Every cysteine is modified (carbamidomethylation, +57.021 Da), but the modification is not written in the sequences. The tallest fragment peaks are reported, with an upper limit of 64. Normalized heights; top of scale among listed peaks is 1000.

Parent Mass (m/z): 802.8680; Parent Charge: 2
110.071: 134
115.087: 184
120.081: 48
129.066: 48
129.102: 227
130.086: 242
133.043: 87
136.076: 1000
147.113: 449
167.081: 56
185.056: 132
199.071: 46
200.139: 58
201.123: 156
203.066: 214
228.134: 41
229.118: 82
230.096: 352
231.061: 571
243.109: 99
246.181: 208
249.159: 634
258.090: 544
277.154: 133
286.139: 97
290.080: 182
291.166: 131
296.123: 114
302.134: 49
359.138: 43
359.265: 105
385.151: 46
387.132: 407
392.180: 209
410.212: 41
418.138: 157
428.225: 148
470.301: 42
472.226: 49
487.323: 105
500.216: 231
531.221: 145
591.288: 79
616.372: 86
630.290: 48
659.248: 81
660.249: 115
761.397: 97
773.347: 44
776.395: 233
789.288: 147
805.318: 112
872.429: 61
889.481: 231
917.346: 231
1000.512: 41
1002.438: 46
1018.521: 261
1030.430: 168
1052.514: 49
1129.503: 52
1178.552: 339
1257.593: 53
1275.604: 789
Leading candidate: DDVPCELCEQLVK [99%]
Chemical formula: C66H109N17O25S2
Theoretical neutral mass: 1603.7222 Da
Precursor error: -0.5 ppm
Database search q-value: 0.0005
Observed mass: 1603.721 Da
Residues whose order the peaks leave open: C8-E9
Fragment assignments:
110.071: 134 = unknown
115.087: 184 = unknown
120.081: 48 = unknown
129.066: 48 = unknown
129.102: 227 = y1-18
130.086: 242 = y1-17
133.043: 87 = C(cam) immonium
136.076: 1000 = unknown
147.113: 449 = y1
167.081: 56 = unknown
185.056: 132 = unknown
199.071: 46 = unknown
200.139: 58 = unknown
201.123: 156 = unknown
203.066: 214 = a2
228.134: 41 = unknown
229.118: 82 = unknown
230.096: 352 = unknown
231.061: 571 = b2
243.109: 99 = unknown
246.181: 208 = y2
249.159: 634 = unknown
258.090: 544 = unknown
277.154: 133 = unknown
286.139: 97 = unknown
290.080: 182 = unknown
291.166: 131 = unknown
296.123: 114 = unknown
302.134: 49 = a3
359.138: 43 = unknown
359.265: 105 = y3
385.151: 46 = unknown
387.132: 407 = int. PCE
392.180: 209 = unknown
410.212: 41 = unknown
418.138: 157 = int. CEQ
428.225: 148 = unknown
470.301: 42 = y4-17
472.226: 49 = unknown
487.323: 105 = y4
500.216: 231 = int. PCEL
531.221: 145 = int. LCEQ
591.288: 79 = unknown
616.372: 86 = unknown
630.290: 48 = unknown
659.248: 81 = unknown
660.249: 115 = int. PCELC
761.397: 97 = unknown
773.347: 44 = unknown
776.395: 233 = y6
789.288: 147 = int. PCELCE
805.318: 112 = unknown
872.429: 61 = unknown
889.481: 231 = y7
917.346: 231 = unknown
1000.512: 41 = y8-18
1002.438: 46 = unknown
1018.521: 261 = y8
1030.430: 168 = unknown
1052.514: 49 = unknown
1129.503: 52 = unknown
1178.552: 339 = y9
1257.593: 53 = y10-18
1275.604: 789 = y10

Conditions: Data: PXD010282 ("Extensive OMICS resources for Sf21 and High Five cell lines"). Organisms in this study: Spodoptera frugiperda and Trichoplusia ni. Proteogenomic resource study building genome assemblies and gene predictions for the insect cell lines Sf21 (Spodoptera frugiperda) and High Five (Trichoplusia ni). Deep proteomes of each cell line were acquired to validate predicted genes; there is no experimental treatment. Conditions of this sample: strain: Sf21; material: cells; extract: tryptic peptides, high pH reversed-phase prefractionated; method: MaxQuant Andromeda peak list, HCD FTMS. Proteins were proteolysed with trypsin. The software merged each recognised isotope cluster into one peak at charge 1.